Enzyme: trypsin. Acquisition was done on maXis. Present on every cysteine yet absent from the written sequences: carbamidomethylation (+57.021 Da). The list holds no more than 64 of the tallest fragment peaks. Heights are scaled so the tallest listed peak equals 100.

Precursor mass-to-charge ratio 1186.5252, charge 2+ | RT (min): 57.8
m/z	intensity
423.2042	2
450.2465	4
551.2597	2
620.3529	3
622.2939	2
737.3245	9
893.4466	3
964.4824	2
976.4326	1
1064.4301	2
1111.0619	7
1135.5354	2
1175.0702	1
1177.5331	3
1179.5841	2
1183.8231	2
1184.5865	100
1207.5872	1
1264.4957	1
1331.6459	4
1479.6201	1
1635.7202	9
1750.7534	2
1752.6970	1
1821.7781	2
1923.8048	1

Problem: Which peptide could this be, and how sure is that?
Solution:
1. GAFFQADPDDEAGSAGTDGIFQR, 99%

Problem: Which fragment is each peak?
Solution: 423.2042 is b4 | 450.2465 is y3 | 551.2597 is b5 | 620.3529 is y5 | 622.2939 is b6 | 737.3245 is b7 | 893.4466 is y8 | 964.4824 is y9 | 1064.4301 is b10 | 1177.5331 is parent-H2O++ | 1179.5841 is y12 | 1264.4957 is b12 | 1479.6201 is b15 | 1635.7202 is y16 | 1750.7534 is y17 | 1752.6970 is b18 | 1821.7781 is y18